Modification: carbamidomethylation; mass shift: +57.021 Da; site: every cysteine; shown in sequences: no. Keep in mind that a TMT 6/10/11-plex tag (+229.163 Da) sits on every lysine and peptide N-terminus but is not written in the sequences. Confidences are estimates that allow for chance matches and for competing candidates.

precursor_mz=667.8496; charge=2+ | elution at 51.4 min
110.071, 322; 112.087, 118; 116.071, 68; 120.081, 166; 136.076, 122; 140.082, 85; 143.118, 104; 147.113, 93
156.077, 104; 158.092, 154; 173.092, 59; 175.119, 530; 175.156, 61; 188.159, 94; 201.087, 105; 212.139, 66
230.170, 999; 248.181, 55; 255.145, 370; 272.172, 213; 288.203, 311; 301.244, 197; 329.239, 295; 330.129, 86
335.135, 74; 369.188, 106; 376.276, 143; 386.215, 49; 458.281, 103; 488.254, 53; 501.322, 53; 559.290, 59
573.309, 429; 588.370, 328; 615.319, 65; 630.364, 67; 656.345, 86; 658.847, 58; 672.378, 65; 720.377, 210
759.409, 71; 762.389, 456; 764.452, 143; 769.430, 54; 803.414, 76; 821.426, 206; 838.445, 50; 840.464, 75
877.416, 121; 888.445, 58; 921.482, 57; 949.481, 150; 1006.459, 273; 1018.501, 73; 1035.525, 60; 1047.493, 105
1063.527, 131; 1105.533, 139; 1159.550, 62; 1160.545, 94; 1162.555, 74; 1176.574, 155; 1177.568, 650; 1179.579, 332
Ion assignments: tag ion (230.170) | y(1) (175.119) | y(6) (762.389) | b(3) (573.309) | y(2)-NH3 (255.145) | b(1) (329.239) | y(8) (1006.459) | y(2) (272.172) | b(4) (720.377) | b(5) (821.426) | a(1) (301.244) | imm F (120.081) | y(1)-NH3 (158.092) | b(6) (949.481) | b(7) (1063.527) | y(7) (877.416) | imm R-NH3 (112.087) | y(3)-NH3 (369.188) | b(2) (458.281) | b(5)-H2O (803.414) | y(5) (615.319) | a(7) (1035.525) | prec-H2O++ (658.847) | a(6) (921.482) | y(3) (386.215)
Hits:
  VEDFTQNPR (very strong)
Calculated mass: 1333.6829 Da
Matched intensity: 54%
Observed mass: 1333.685 Da
Residues whose order the peaks leave open: none

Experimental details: Sample origin: Homo sapiens. Recorded for this sample: strain: HEK293; material: cell lysate; treatment: anti-myc co-immunoprecipitation (PMP22 bait); extract: anti-myc immunoprecipitate; method: TMT 6-plex, MudPIT LC-MS/MS. The proteins were cleaved with trypsin. The method of fragmentation was HCD.